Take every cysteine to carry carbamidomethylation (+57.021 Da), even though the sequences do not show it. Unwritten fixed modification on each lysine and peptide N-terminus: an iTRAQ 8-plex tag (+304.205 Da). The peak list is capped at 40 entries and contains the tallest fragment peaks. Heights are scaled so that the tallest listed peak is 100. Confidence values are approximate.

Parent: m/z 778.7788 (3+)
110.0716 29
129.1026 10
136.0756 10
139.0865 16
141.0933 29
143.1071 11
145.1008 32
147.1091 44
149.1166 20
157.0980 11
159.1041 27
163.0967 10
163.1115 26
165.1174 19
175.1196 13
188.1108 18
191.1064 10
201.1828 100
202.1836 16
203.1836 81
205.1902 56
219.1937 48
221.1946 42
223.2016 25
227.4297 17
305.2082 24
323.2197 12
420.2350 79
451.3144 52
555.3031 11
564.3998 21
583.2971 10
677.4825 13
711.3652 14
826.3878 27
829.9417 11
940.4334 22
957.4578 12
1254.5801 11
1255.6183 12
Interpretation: DYQDNKADVILK
Conf.: almost certain, 99%
Lower-ranked matches: n/a
Modified residues: only the fixed ones
Chemical formula: C83[13C]21H172N25[15N]3O31
Theoretical neutral mass: 2333.3359 Da
Bonds covered: 8 of 11
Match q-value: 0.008
Measured neutral mass: 2333.315 Da
Order not shown by the fragments: K6-V9
Peak identities: 420.2350: b1, 451.3144: y1, 826.3878: b4, 940.4334: b5, 564.3998: y2, 711.3652: b3, 677.4825: y3, 555.3031: a2, 136.0756: imm(Y), 583.2971: b2

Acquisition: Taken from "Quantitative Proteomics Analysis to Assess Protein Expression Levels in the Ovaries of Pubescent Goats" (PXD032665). Biological source: Capra hircus. Sample conditions: strain: Anhui white goat; material: ovary; itraq mix: prepubertal and pubertal ovaries. The sample was digested using trypsin. Instrument of acquisition: Q Exactive HF.